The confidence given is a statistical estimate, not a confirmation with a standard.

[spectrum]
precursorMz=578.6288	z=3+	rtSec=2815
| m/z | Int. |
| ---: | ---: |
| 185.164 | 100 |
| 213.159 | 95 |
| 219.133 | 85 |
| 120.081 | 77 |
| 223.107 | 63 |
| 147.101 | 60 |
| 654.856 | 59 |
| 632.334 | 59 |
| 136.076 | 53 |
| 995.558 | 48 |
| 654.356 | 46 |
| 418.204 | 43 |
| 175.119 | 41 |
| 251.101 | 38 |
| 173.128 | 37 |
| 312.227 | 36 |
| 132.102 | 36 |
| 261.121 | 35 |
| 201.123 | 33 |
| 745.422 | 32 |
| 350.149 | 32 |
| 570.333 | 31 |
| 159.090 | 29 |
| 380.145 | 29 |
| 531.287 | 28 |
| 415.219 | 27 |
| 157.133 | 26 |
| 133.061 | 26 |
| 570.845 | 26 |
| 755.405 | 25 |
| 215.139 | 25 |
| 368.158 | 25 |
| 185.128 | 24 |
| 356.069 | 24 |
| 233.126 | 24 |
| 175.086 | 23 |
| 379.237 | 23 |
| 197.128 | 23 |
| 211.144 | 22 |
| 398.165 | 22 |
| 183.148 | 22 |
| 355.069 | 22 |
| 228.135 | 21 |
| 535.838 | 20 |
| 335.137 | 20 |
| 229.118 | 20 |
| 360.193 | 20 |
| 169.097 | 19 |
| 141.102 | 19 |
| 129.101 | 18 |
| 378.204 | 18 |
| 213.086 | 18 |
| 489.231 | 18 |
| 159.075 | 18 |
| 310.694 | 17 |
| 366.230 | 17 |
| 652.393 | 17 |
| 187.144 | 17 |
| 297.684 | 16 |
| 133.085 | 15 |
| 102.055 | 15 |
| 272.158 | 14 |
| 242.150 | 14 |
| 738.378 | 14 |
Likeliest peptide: SYELPDGQVITIGGER
Conf.: 90%
Could also be: nothing close
Modifications: none
Chemical formula: C75H120N20O27
Monoisotopic mass: 1732.8632 Da
Share of listed intensity explained: 20%
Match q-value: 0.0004
From protein: Actin-11 (ACT11, P53496)
Protein positions: 241-256
Order taken from the database: S1-Y2, L4-V9, G13-E15
Ion assignments: 223.107 a2, 632.334 y6, 136.076 Imm-Y, 418.204 y4, 175.119 y1, 251.101 b2, 745.422 y7, 380.145 b3, 531.287 y5, 102.055 Imm-E

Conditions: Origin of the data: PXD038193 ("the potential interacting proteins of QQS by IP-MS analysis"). Sample species: Arabidopsis thaliana. Sample details: material: anthers; time: flower stage 12-15; genotype: QQS overexpression (35S:QQS-GFP); extract: anti-GFP immunoprecipitation. Enzymatic digestion was performed using trypsin. Run on LTQ, fragmented with HCD.